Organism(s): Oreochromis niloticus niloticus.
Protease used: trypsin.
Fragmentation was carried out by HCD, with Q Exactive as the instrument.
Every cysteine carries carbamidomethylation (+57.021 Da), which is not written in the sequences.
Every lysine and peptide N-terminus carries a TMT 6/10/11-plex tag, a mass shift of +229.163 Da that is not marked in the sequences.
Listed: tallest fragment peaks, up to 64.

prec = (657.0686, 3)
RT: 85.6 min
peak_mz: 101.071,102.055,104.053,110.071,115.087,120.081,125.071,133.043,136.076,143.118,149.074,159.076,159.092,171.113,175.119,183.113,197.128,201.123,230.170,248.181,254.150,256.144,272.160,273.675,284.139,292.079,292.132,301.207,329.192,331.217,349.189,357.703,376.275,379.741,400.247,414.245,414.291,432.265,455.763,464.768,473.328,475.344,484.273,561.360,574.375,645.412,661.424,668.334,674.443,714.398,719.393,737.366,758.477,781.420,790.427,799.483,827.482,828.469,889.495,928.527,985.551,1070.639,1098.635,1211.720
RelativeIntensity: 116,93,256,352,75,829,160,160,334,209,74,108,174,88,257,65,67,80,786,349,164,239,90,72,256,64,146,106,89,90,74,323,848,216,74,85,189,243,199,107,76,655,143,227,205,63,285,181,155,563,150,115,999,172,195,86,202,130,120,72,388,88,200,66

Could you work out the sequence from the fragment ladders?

From precursor m/z 657.0686 and charge 3+, the neutral mass comes to 1968.184 Da.

Reading from the C-terminal end, the y series starts at water plus a proton (19.018):
y1 376.275: +357.257 = K(+229.16)
y2 475.344: +99.069 = V
y3 661.424: +186.080 = W
y4 758.477: +97.053 = P
From: last y ion; to: whole peptide (MH+); difference: 1210.71 = an open gap

Here is the b series, read from the N-terminus and starting from a proton (1.007):
b1 331.217: +330.210 = T with the terminal +229.16
b2 432.265: +101.048 = T
b 714.398: +282.133 = an open gap
b 827.482: +113.084 = L/I
b 928.527: +101.045 = T
b 985.551: +57.024 = G
b 1098.635: +113.084 = L/I
b 1211.720: +113.085 = L/I

Result: TT[282.133 Da]LTGLLPWVK, incomplete where a mass is shown. Leu and Ile weigh the same, so both are written L.

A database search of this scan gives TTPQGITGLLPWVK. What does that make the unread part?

282.133 Da is PQG, whose residues add up to 282.133.
Whole peptide: calculated 1968.181 Da, measured 1968.184.

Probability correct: 0.99
Peak labels:
y1	376.275
y2	475.344
y3	661.424
y4	758.477
y4^2	379.741
b1	331.217
b2	432.265
b5	714.398
b6	827.482
b7	928.527
b8	985.551
b9	1098.635
b10	1211.720
a6	799.483
a9	1070.639
int GIT-H2O	254.150
int GIT	272.160
Q immonium	101.071
W immonium	159.092
whole tag	230.170